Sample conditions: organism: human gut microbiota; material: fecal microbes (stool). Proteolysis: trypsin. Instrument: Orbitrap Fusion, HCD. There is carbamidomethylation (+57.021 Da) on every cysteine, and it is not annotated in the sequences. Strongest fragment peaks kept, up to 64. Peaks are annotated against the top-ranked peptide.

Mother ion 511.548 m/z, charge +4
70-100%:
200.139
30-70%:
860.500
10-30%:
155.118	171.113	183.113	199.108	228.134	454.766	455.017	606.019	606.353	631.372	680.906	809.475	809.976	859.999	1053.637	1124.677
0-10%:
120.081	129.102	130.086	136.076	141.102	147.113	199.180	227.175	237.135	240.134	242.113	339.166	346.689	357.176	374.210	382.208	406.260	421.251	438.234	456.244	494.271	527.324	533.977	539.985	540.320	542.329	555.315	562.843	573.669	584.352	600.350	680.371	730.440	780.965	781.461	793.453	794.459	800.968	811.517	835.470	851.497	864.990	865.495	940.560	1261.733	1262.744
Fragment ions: y1 = 147.113 | y6 = 542.329 | y8 = 811.517 | y8 2+ = 406.260 | y9 = 940.560 | y10 = 1053.637 | y10 2+ = 527.324 | y11 = 1124.677 | y11 2+ = 562.843 | y12 = 1261.733 | y12 2+ = 631.372 | y12 3+ = 421.251 | y13 2+ = 680.906 | y14 2+ = 730.440 | y15 2+ = 780.965 | y16 2+ = 809.475 | y16 3+ = 539.985 | y17 2+ = 859.999 | y17 3+ = 573.669 | y18 3+ = 606.019 | y18 4+ = 454.766 | b2 = 228.134 | y1-H2O = 129.102 | y1-NH3 = 130.086 | y16-NH3 2+ = 800.968 | a2 = 200.139 | int LG = 171.113 | int PT = 199.108 | int VH = 237.135 | int PTGT = 357.176 | int PTGTV = 456.244 | int PTGTVV = 555.315 | y18 4+ iso1 = 455.017 | y16 3+ iso1 = 540.320 | y18 3+ iso1 = 606.353 | y15 2+ iso1 = 781.461 | y16 2+ iso1 = 809.976 | y17 2+ iso1 = 860.500 | y12 iso1 = 1262.744
Plausible peptides: {"NIPTGTVVHAIELRPLGGAK": "99%"}
Mods: none; Calculated monoisotopic mass: 2042.1637 Da; Backbone bonds with an ion: 13 of 19; Measured neutral mass: 2042.163 Da